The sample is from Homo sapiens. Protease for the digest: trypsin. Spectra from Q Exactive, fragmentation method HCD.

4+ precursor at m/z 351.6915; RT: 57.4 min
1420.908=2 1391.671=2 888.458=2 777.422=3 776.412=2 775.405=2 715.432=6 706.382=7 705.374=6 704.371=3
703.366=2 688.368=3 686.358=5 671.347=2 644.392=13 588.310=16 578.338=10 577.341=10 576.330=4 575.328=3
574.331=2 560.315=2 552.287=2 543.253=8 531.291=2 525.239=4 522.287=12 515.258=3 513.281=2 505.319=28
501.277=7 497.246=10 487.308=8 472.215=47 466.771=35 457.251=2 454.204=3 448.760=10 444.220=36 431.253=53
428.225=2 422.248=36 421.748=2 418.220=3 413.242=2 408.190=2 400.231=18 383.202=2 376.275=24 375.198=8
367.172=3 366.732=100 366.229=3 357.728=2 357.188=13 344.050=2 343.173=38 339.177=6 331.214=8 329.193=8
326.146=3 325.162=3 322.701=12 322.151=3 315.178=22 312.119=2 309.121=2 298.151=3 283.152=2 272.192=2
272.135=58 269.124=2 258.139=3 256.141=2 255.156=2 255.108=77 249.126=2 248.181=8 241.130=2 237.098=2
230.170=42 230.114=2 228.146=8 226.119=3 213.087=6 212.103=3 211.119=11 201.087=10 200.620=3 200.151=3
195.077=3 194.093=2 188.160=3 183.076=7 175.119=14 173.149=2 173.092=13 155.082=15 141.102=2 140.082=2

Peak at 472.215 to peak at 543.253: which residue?
The peaks are 71.038 apart, matching alanine (A) with residue mass 71.037.

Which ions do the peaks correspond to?
376.275 -> y1+ +K[+229.1629] | 505.319 -> y2+ +E | 331.214 -> y3++ +R | 366.732 -> y4++ +A | 431.253 -> y5++ +E | 466.771 -> y6++ +A | 531.291 -> y7++ +E | 272.135 -> b2+ +DR | 343.173 -> b3+ +A | 472.215 -> b4+ +E | 543.253 -> b5+ +A | 487.308 -> y2-H2O+ | 644.392 -> y3-NH3+ | 322.701 -> y3-NH3++ | 715.432 -> y4-NH3+ | 357.728 -> y4-H2O++ | 422.248 -> y5-H2O++ | 522.287 -> y7-H2O++ | 255.108 -> b2-NH3+ | 325.162 -> b3-H2O+ | 326.146 -> b3-NH3+ | 454.204 -> b4-H2O+ | 525.239 -> b5-H2O+ | 315.178 -> a3+ | 444.220 -> a4+ | 515.258 -> a5+ | 173.092 -> internal AE-CO | 183.076 -> internal AE-H2O | 200.151 -> internal RA-CO | 201.087 -> internal AE | 228.146 -> internal RA | 339.177 -> internal RAE-H2O | 357.188 -> internal RAE | 428.225 -> internal RAEA | 230.170 -> whole tag

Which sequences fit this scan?
DRAEAEAREK[+229.1629]
Match confidence: 99%
Not ruled out: -

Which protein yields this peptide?
Myosin-10 (MYH10, P35580), residues 1472 to 1481; it is shared, with other genes numbering 2.

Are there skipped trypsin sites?
2 altogether: after R2 and R8.

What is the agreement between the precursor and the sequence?
The deviation from the calculated m/z of 351.6915 is +0.1 ppm.